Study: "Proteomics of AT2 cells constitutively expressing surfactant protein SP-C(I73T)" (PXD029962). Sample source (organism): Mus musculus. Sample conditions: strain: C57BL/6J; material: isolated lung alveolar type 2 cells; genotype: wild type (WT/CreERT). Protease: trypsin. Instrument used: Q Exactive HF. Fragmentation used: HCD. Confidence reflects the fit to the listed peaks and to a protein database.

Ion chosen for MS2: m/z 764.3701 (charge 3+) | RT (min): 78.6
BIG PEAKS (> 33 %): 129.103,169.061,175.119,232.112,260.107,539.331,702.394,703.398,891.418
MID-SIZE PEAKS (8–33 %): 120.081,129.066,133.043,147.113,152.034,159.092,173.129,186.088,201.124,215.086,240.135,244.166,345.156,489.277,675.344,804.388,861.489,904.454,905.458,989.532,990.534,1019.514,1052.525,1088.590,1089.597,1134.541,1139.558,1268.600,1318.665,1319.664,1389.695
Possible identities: {"GQENSLSWAALDKSEGEGVASR": 0.90}
PTMs: none
Monoisotopic mass: 2290.0826 Da
Precursor mass error: +2.6 ppm
Backbone bonds with an ion: 10 of 21
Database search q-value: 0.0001
Protein match: 5'-3' exoribonuclease 1 (Xrn1, P97789)
Location: 392-413
Organism: Mus musculus
Explained peaks:
159.092 immonium W
169.061 b2-17
175.119 y1
186.088 b2
345.156 int. SWA
489.277 y5
675.344 y7
804.388 y8
891.418 y9
1019.514 y10
1134.541 y11
1139.558 b11-18
1318.665 y13
1319.664 y13 iso1
1389.695 y14